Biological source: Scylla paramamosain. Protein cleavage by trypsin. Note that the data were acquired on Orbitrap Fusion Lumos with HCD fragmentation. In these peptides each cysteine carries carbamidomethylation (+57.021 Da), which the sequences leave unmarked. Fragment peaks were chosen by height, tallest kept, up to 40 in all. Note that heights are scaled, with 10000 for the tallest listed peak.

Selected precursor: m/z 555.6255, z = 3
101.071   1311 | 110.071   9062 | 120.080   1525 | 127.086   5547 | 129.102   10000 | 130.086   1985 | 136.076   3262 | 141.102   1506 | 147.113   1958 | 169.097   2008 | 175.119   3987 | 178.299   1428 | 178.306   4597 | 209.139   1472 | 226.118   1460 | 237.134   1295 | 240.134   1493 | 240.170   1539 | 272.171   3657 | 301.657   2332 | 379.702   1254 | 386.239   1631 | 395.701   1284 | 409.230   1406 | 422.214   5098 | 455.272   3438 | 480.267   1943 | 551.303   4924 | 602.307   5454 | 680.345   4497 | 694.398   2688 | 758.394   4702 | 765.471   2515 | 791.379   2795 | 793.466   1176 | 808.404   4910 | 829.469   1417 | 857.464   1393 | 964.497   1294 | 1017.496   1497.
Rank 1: RVQAM[Oxidation]VGVQEAAHPR [confident, 99%]
Chemical formula: C69H117N25O21S
Explained intensity: 57%
Bonds covered: 11 of 14
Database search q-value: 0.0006
Protein: S1 motif domain-containing protein (O3P69_003264, A0AAW0UK70)
Location: 26-40
Taxon: Scylla paramamosain
Measured neutral mass: 1663.855 Da
Stretches of unproven order: R1-A4
What each peak is: 101.071 (immonium Q) | 110.071 (immonium H) | 120.080 (b2-NH3++) | 175.119 (y1) | 272.171 (y2) | 301.657 (b5++) | 379.702 (b7++) | 395.701 (y7-H2O++) | 409.230 (y3) | 455.272 (b4) | 480.267 (y4) | 551.303 (y5) | 602.307 (b5) | 680.345 (y6) | 694.398 (b7-CH4SO) | 758.394 (b7) | 791.379 (y7-NH3) | 793.466 (b8-CH4SO) | 808.404 (y7) | 829.469 (a8) | 857.464 (b8) | 964.497 (y9)